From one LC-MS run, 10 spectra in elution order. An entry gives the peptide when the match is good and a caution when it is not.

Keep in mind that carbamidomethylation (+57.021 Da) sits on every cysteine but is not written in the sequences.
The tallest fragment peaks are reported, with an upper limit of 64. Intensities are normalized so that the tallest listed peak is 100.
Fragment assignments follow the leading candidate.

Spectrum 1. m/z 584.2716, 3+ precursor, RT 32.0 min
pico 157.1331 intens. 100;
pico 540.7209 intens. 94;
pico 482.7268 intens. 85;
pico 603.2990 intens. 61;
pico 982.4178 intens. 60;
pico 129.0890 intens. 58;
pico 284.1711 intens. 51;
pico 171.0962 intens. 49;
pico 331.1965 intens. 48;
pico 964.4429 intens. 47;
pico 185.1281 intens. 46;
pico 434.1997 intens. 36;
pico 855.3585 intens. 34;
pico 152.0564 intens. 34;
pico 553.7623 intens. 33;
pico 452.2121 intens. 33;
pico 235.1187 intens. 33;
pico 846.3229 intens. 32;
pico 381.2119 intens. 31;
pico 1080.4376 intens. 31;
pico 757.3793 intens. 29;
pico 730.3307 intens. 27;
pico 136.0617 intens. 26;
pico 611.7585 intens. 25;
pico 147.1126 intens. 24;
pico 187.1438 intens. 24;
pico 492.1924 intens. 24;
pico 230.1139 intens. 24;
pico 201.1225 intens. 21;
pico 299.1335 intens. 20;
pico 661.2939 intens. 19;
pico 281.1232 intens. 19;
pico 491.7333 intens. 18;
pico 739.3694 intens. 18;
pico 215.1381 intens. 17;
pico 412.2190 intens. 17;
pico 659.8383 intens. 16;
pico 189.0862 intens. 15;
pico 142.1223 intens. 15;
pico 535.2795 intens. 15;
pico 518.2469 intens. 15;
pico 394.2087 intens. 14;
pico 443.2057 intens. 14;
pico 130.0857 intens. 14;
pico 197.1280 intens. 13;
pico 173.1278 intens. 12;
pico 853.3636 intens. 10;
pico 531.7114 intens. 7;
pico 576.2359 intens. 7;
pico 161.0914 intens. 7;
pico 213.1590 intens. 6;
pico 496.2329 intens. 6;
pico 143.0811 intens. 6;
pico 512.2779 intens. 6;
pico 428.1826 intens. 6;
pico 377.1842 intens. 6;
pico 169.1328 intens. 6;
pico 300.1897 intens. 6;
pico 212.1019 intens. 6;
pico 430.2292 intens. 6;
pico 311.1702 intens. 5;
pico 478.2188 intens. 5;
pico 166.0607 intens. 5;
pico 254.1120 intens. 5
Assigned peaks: [(540.72, "y10^2"), (331.20, "y3"), (846.32, "y8"), (1080.44, "y10"), (611.76, "y12^2"), (147.11, "y1"), (492.19, "y9^2"), (230.11, "b3"), (299.13, "b4-H2O"), (661.29, "y13^2"), (491.73, "y10-H3PO4^2"), (412.22, "b5-H2O"), (443.21, "y9-H3PO4^2"), (130.09, "y1-NH3"), (531.71, "y10-H2O^2"), (576.24, "y11^2"), (300.19, "internal-SLV"), (212.10, "b3-H2O"), (430.23, "b5")]
Possible identities:
#1 GATSLVAAPHSSSSS[+79.9663]PSK, doubtful
#2 GATSLVAAPHSSS[+79.9663]SSPSK, doubtful
#3 GATSLVAAPHSS[+79.9663]SSSPSK, doubtful
#4 GATSLVAAPHSSSS[+79.9663]SPSK, doubtful
These differ only in where the modification sits.
Precursor neutral mass: 1749.793 Da

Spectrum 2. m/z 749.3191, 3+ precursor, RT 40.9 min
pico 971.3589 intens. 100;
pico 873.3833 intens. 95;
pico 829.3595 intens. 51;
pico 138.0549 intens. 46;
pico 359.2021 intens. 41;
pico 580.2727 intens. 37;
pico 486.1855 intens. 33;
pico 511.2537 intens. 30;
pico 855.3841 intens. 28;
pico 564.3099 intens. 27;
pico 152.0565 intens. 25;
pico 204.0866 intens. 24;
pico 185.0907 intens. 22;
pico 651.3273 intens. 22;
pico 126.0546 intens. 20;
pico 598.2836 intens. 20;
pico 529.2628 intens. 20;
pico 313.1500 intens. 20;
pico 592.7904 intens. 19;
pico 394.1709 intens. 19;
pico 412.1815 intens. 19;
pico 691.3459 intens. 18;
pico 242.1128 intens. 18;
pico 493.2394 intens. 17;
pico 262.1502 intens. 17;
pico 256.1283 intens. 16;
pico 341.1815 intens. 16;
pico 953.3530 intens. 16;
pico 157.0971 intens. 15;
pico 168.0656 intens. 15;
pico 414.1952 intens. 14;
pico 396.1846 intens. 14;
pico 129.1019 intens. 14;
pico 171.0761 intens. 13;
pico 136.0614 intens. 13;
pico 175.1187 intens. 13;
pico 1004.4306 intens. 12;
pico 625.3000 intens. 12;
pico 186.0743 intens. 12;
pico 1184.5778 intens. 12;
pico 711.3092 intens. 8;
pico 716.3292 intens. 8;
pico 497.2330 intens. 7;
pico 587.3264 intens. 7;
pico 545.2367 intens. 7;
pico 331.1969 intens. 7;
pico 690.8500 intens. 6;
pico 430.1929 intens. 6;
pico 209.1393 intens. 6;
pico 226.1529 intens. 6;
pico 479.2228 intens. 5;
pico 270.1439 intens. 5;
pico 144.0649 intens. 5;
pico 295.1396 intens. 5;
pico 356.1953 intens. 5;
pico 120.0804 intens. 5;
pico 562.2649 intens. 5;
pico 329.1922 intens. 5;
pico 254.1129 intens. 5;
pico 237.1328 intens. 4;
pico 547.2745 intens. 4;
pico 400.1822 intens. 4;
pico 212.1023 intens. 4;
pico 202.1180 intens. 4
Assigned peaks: [(971.36, "y8"), (873.38, "y8-H3PO4"), (359.20, "y3"), (486.19, "y8^2"), (598.28, "internal-PSPSQT"), (529.26, "b6-H2O"), (313.15, "internal-PSQ"), (242.11, "b3-H2O"), (262.15, "y2"), (953.35, "y8-H2O"), (414.20, "internal-PSQT"), (175.12, "y1"), (1004.43, "y9-H3PO4"), (497.23, "internal-PSPSQ"), (545.24, "internal-PSQTM"), (430.19, "b5-H2O"), (295.14, "internal-PSQ-H2O"), (547.27, "b6"), (400.18, "internal-SPSQ")]
Possible identities:
#1 ASTSTVPSPSQTMPSCTS[+79.9663]PSR, leaning
#2 ASTSTVPSPSQTMPSCT[+79.9663]SPSR, doubtful
These differ only in where the modification sits.
Precursor neutral mass: 2244.935 Da

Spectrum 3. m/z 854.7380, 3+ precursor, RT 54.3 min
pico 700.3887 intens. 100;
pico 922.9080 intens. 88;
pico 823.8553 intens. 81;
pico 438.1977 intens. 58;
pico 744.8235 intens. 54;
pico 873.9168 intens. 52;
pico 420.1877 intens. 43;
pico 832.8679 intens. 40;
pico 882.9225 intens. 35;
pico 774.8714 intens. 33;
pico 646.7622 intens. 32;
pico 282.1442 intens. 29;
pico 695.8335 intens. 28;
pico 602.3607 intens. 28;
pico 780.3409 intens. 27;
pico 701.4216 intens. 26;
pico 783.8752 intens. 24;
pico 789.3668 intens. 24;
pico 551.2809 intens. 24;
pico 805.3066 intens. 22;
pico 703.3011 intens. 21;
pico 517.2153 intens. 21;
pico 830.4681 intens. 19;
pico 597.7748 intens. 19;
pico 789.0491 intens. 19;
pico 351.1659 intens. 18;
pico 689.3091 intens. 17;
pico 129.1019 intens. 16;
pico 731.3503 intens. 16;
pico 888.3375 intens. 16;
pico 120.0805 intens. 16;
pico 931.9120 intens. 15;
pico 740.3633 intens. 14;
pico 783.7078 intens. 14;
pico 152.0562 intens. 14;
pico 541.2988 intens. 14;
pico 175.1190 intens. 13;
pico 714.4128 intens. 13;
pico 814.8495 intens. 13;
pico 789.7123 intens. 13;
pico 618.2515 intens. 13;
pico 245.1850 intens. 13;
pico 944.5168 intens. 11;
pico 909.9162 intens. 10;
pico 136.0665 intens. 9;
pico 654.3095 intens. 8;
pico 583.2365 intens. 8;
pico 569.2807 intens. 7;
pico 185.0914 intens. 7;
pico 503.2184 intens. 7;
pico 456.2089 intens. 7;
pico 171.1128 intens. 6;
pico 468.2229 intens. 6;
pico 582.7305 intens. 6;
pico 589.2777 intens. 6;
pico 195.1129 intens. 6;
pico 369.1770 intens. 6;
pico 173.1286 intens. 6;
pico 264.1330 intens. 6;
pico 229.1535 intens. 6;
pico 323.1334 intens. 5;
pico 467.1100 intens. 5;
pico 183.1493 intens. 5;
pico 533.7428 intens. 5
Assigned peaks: [(700.39, "y7"), (922.91, "b18-H2O^2"), (823.86, "b16-H2O^2"), (744.82, "b14-H2O^2"), (832.87, "b16^2"), (882.92, "b18-H3PO4^2"), (646.76, "b12^2"), (282.14, "internal-PPS"), (780.34, "b15-H2O^2"), (783.88, "b16-H3PO4^2"), (703.30, "b13^2"), (517.22, "b9^2"), (597.77, "b12-H3PO4^2"), (931.91, "b18^2"), (740.36, "b15-H3PO4^2"), (618.25, "b11^2"), (245.19, "y2"), (654.31, "b13-H3PO4^2"), (583.24, "b10^2 M+1"), (185.09, "internal-SP"), (456.21, "internal-PPSSS"), (171.11, "internal-GL"), (468.22, "b9-H3PO4^2"), (582.73, "b10^2"), (195.11, "internal-PP"), (369.18, "internal-PPSS"), (264.13, "internal-PPS-H2O"), (533.74, "b10-H3PO4^2")]
Possible identities:
#1 RSNS[+79.9663]SGNLHMAGLTASPTPPSSSII, doubtful
#2 RSNSS[+79.9663]GNLHMAGLTASPTPPSSSII, doubtful
#3 RS[+79.9663]NSSGNLHMAGLTASPTPPSSSII, doubtful
These differ only in where the modification sits.
Precursor neutral mass: 2561.192 Da

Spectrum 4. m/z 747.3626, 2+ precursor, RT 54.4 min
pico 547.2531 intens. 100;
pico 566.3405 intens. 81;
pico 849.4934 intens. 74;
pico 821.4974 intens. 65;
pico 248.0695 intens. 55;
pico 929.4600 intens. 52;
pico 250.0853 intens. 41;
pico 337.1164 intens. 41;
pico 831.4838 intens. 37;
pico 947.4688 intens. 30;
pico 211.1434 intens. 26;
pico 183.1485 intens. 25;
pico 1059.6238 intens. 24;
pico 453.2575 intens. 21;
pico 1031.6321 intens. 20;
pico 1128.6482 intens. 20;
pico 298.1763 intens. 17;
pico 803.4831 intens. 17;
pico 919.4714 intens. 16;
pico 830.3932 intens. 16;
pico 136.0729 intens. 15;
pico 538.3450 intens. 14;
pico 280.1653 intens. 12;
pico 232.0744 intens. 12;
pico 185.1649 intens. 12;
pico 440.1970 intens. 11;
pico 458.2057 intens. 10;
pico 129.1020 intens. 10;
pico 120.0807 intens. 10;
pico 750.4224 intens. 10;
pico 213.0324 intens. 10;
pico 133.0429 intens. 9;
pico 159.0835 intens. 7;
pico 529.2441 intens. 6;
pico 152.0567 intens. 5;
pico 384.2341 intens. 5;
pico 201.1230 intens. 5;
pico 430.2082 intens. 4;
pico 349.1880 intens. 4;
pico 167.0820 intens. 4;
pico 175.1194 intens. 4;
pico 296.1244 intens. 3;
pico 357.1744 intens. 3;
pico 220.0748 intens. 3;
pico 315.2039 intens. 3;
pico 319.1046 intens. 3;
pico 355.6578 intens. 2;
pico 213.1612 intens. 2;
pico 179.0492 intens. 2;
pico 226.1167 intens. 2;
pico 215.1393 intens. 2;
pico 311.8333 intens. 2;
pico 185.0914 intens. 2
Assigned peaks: [(547.25, "y5"), (566.34, "b5-H3PO4"), (849.49, "b8-H3PO4"), (248.07, "internal-SC"), (929.46, "b8-H2O"), (250.09, "y2"), (337.12, "y3"), (947.47, "b8"), (211.14, "internal-LP"), (183.15, "internal-LP-CO"), (1059.62, "b10-H3PO4"), (453.26, "b4-H3PO4"), (298.18, "internal-LPS"), (919.47, "a8"), (280.17, "internal-LPS-H2O"), (232.07, "y2-H2O"), (458.21, "internal-PLSC"), (750.42, "b7-H3PO4"), (133.04, "imm. C(cam)"), (529.24, "y5-H2O"), (384.23, "b3"), (201.12, "internal-LS"), (167.08, "internal-PS-H2O"), (220.07, "internal-SC-CO"), (319.10, "y3-H2O"), (185.09, "internal-PS")]
Possible identities:
#1 RVQS[+79.9663]LPSVPLSCA, confident
PTMs: phosphorylation on S4 | Precursor mass error: -0.2 ppm | Intensity explained: 69% | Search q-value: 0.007 | Precursor neutral mass: 1492.711 Da

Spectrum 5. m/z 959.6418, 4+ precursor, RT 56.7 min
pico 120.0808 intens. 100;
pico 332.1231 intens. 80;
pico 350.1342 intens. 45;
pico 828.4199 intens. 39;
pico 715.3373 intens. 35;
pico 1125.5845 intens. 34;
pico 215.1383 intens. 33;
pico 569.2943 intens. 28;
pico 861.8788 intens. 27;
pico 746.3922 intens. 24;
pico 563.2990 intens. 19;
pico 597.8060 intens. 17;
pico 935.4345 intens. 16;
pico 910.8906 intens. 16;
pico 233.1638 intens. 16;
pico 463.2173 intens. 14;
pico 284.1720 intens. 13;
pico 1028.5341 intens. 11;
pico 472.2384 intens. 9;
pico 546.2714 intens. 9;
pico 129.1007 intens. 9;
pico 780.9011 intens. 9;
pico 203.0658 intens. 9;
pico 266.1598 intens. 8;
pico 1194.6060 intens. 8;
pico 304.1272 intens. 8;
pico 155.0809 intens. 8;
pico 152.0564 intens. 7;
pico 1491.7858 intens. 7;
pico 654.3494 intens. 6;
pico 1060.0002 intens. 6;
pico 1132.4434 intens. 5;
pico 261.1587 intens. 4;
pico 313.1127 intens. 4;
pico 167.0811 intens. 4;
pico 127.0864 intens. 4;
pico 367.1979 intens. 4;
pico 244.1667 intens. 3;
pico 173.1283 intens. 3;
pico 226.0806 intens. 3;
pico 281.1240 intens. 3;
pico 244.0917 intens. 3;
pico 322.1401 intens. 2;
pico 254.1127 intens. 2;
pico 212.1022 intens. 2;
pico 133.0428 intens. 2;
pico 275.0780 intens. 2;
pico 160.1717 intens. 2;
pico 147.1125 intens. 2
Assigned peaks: [(120.08, "imm. F"), (332.12, "b3-H2O"), (350.13, "b3"), (828.42, "y7"), (715.34, "y6"), (1125.58, "y10"), (746.39, "y14-H3PO4^2"), (563.30, "y10^2"), (597.81, "y11-H3PO4^2"), (935.43, "y17-H3PO4^2"), (233.16, "internal-FI-CO"), (463.22, "b4"), (284.17, "y2"), (1028.53, "y9"), (129.10, "y1-H2O"), (203.07, "b2"), (266.16, "y2-H2O"), (1194.61, "y11-H3PO4"), (1491.79, "y14-H3PO4"), (654.35, "y12-H3PO4^2"), (261.16, "internal-FI"), (226.08, "internal-EN-H2O"), (244.09, "internal-EN"), (322.14, "a3"), (212.10, "internal-PN"), (133.04, "imm. C(cam)"), (275.08, "internal-NC"), (147.11, "y1")]
Possible identities:
#1 DSFIENS[+79.9663]SSNCTSGSSKPNS[+79.9663]PSIS[+79.9663]PSILSNTEHK, leaning
Precursor neutral mass: 3834.538 Da

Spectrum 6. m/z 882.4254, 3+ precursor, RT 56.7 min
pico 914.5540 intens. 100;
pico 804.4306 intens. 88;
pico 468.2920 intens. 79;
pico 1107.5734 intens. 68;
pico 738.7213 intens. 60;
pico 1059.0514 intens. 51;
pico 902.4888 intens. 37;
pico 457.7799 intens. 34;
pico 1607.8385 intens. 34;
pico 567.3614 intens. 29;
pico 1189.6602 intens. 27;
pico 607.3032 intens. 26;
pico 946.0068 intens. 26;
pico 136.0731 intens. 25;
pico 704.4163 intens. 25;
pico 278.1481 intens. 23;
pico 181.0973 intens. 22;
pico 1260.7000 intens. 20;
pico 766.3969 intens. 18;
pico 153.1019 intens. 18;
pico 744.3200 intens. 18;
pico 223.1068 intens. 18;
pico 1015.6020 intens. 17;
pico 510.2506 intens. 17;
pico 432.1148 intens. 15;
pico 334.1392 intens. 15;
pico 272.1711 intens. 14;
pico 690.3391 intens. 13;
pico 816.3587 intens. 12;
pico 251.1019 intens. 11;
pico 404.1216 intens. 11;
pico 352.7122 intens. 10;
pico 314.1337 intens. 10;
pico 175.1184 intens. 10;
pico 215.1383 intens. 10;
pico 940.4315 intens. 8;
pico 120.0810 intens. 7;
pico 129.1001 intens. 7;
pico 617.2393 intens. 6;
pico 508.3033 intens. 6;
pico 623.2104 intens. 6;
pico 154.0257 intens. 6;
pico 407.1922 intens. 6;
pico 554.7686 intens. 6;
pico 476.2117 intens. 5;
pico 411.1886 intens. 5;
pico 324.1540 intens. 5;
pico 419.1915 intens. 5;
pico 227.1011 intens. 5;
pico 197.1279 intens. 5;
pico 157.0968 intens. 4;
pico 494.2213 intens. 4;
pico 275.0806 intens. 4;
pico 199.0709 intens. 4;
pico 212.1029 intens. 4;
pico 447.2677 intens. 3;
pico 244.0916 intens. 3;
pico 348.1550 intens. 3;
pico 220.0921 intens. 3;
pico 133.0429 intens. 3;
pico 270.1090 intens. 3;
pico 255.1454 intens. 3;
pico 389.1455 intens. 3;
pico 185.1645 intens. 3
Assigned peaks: [(914.55, "y8"), (804.43, "y15^2"), (468.29, "y4"), (1107.57, "y21^2"), (738.72, "y21^3"), (1059.05, "y20^2"), (902.49, "y17^2"), (457.78, "y8^2"), (1607.84, "y15"), (567.36, "y5"), (1189.66, "y11"), (607.30, "internal-PPESPV"), (946.01, "y18^2"), (136.07, "imm. Y"), (704.42, "y6"), (1260.70, "y12"), (744.32, "b7-H3PO4"), (223.11, "a2"), (1015.60, "y9"), (510.25, "internal-PESPV"), (432.11, "b3"), (334.14, "b3-H3PO4"), (272.17, "y2"), (251.10, "b2"), (404.12, "a3"), (352.71, "y6^2"), (314.13, "internal-PES"), (175.12, "y1"), (940.43, "b9-H3PO4"), (508.30, "y9^2"), (411.19, "internal-PPES"), (324.15, "internal-PPE"), (419.19, "internal-PSYA"), (227.10, "internal-PE"), (197.13, "internal-PV"), (447.27, "internal-PLHV"), (348.16, "internal-PSY"), (255.15, "y2-NH3")]
Possible identities:
#1 SYT[+79.9663]PPESPVPSYASSTPLHVPVPR, fairly confident
#2 S[+79.9663]YTPPESPVPSYASSTPLHVPVPR, doubtful
These differ only in where the modification sits.
PTMs: phosphorylation on T3 | Precursor mass error: -1.2 ppm | Intensity explained: 82% | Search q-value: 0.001 | Precursor neutral mass: 2644.254 Da

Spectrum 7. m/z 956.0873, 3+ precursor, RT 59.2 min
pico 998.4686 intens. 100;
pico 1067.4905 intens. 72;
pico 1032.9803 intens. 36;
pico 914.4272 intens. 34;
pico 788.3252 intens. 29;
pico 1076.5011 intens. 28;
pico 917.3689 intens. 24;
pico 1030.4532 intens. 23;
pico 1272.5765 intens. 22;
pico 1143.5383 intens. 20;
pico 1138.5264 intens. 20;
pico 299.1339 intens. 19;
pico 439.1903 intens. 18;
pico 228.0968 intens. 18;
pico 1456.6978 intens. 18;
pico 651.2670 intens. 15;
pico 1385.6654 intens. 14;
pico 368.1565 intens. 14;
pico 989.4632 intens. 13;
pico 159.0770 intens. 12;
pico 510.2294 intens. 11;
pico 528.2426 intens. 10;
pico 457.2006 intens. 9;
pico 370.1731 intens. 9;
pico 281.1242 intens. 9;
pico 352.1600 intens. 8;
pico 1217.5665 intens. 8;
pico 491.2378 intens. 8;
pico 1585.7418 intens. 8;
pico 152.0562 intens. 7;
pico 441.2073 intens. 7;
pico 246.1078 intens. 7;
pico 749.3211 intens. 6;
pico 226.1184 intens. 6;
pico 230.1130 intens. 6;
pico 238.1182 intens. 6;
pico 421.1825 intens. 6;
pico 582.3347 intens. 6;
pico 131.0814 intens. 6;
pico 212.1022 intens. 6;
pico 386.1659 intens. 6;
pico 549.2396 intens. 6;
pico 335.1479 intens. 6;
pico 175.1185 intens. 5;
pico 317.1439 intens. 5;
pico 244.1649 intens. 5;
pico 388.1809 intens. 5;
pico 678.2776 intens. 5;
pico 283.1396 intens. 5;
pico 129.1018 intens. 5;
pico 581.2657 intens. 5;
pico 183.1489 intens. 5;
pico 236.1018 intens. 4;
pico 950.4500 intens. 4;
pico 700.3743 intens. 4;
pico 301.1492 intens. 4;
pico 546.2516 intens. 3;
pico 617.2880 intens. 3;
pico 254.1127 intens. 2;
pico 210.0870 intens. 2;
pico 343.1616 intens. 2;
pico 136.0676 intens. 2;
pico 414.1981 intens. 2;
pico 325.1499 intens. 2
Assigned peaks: [(998.47, "y19^2"), (1032.98, "y20-H3PO4^2"), (914.43, "y17^2"), (788.33, "y6"), (1076.50, "y21-H3PO4^2"), (917.37, "y7"), (1030.45, "y8"), (1272.58, "y10"), (1143.54, "y9"), (299.13, "b4-H2O"), (228.10, "b3-H2O"), (1456.70, "y12"), (651.27, "y5"), (1385.67, "y11"), (989.46, "y19-H2O^2"), (159.08, "b2"), (528.24, "b7-H2O"), (457.20, "b6-H2O"), (1217.57, "b27-H3PO4^2"), (491.24, "y4"), (1585.74, "y13"), (246.11, "b3"), (226.12, "internal-PAG"), (230.11, "internal-ASA"), (131.08, "a2"), (212.10, "internal-ASA-H2O"), (386.17, "b5-H2O"), (335.15, "y2"), (175.12, "y1"), (317.14, "b4"), (283.14, "internal-PAGG"), (301.15, "internal-ASAA"), (546.25, "b7"), (617.29, "b8")]
Possible identities:
#1 SASASAAASS[+79.9663]PAGGGAEALELLEHCGVCR, confident
PTMs: phosphorylation on S10 | Precursor mass error: -0.8 ppm | Intensity explained: 67% | Precursor neutral mass: 2865.240 Da

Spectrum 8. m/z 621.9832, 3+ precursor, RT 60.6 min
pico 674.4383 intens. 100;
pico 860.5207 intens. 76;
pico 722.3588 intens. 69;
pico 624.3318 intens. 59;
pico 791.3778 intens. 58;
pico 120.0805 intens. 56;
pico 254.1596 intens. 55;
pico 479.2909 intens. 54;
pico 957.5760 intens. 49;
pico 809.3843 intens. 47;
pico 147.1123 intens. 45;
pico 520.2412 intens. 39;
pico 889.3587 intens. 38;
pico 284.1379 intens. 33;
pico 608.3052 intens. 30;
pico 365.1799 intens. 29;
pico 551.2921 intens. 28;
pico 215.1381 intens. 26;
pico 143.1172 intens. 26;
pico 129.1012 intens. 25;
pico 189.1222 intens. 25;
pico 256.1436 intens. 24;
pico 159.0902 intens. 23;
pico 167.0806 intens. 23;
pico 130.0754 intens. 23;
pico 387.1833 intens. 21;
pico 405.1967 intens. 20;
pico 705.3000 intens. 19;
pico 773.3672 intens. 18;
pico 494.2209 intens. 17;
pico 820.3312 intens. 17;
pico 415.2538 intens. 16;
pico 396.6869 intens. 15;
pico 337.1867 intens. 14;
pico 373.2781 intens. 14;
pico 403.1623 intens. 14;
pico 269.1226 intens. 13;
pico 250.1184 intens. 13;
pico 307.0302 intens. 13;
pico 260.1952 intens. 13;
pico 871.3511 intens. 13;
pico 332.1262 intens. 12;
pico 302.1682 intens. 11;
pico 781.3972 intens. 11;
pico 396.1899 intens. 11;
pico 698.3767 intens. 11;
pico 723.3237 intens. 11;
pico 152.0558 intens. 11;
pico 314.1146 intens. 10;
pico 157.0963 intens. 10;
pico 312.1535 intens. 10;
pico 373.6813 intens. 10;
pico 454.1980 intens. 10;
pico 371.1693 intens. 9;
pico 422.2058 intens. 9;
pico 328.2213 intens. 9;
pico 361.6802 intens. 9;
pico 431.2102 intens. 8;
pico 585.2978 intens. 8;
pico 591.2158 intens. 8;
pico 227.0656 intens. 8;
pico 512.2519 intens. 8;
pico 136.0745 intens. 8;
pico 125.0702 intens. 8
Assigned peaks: [(674.44, "y6"), (860.52, "y7"), (722.36, "b7-H3PO4"), (254.16, "b2"), (479.29, "y8^2"), (957.58, "y8"), (809.38, "b8-H3PO4"), (147.11, "y1"), (889.36, "b8-H2O"), (284.14, "internal-PW"), (608.31, "b6-H3PO4"), (551.29, "b5-H3PO4"), (215.14, "internal-TI"), (129.10, "y1-H2O"), (256.14, "internal-PW-CO"), (159.09, "imm. W"), (405.20, "b8-H3PO4^2"), (820.33, "b7"), (415.25, "internal-STIL"), (373.28, "y3"), (260.20, "y2"), (302.17, "internal-STI"), (371.17, "internal-SPW"), (328.22, "internal-TIL"), (361.68, "b7-H3PO4^2"), (585.30, "internal-PWSTI")]
Possible identities:
#1 RPLS[+79.9663]DGNSPWSTILIK, confident
PTMs: phosphorylation on S4 | Precursor mass error: -0.7 ppm | Intensity explained: 55% | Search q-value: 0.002 | Precursor neutral mass: 1862.928 Da

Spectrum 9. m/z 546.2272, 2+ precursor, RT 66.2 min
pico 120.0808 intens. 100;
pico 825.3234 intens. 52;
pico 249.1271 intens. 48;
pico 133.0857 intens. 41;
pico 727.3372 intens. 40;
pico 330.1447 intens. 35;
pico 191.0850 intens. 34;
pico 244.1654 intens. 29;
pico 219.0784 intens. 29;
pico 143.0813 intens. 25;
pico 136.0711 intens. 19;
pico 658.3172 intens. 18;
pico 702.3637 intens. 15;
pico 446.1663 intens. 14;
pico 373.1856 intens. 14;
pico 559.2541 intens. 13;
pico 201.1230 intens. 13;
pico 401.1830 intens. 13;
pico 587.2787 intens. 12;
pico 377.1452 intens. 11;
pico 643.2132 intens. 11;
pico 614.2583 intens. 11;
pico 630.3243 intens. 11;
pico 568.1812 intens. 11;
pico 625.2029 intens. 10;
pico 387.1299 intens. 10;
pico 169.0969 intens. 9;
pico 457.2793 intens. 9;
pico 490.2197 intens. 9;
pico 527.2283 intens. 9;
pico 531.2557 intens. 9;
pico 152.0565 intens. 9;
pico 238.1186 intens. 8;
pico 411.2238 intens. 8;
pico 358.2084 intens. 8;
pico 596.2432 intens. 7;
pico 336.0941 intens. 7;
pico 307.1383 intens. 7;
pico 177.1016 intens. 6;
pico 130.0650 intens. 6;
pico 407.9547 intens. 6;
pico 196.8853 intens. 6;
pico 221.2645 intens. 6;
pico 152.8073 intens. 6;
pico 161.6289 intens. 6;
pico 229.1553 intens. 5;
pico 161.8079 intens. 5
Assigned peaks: [(825.32, "b8-H2O"), (249.13, "y2"), (658.32, "b7-H3PO4"), (401.18, "b4-H3PO4"), (643.21, "b6"), (568.18, "b5-H2O"), (625.20, "b6-H2O"), (169.10, "b2"), (238.12, "b3-H3PO4"), (336.09, "b3")]
Possible identities:
#1 APS[+79.9663]YSGLSMV, fairly confident
PTMs: phosphorylation on S3 | Precursor mass error: -0.7 ppm | Intensity explained: 24% | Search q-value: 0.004 | Precursor neutral mass: 1090.440 Da

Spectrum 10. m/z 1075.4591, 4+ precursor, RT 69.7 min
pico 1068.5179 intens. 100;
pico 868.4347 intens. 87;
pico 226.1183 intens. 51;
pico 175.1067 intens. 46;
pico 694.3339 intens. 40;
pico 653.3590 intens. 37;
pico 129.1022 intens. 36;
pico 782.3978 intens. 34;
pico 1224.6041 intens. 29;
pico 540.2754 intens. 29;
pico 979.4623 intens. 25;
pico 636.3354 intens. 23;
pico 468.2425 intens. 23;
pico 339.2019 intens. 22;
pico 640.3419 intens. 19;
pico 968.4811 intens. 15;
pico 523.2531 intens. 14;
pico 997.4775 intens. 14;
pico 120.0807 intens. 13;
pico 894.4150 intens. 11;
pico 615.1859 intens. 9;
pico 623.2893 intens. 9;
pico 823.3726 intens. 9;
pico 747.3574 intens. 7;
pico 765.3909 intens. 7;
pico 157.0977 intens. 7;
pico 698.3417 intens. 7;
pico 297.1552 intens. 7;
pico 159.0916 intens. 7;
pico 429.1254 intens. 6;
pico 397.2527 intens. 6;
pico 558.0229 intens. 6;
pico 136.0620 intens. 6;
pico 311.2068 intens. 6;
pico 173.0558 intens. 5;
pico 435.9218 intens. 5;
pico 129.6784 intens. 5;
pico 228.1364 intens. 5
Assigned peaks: [(1068.52, "y11"), (868.43, "y9"), (226.12, "internal-PQ"), (175.11, "y2"), (653.36, "b6"), (782.40, "b7"), (1224.60, "y13"), (540.28, "b5"), (979.46, "y10-H2O"), (636.34, "b6-NH3"), (468.24, "internal-PQIE"), (339.20, "internal-PQI"), (640.34, "y7"), (968.48, "b8"), (523.25, "b5-NH3"), (997.48, "y10"), (120.08, "imm. F"), (157.10, "y2-H2O"), (297.16, "b3-H2O"), (159.09, "imm. W"), (173.06, "internal-DG")]
Possible identities:
#1 LSNPQIEWQNS[+79.9663]TIDSEDGEQFDNMTDGVAEPMHGSLAGV, doubtful
#2 LSNPQIEWQNSTIDS[+79.9663]EDGEQFDNMTDGVAEPMHGSLAGV, doubtful
#3 LSNPQIEWQNST[+79.9663]IDSEDGEQFDNMTDGVAEPMHGSLAGV, doubtful
#4 LSNPQIEWQNSTIDSEDGEQFDNMT[+79.9663]DGVAEPMHGSLAGV, doubtful
These differ only in where the modification sits.
Precursor neutral mass: 4297.807 Da

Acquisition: The sample derives from Homo sapiens. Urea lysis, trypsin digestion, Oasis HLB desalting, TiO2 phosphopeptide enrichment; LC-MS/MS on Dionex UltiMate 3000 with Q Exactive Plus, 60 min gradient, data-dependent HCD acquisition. Conditions of this sample: material: cancer cell line. Digestion was done with trypsin. Source instrument: Q Exactive Plus.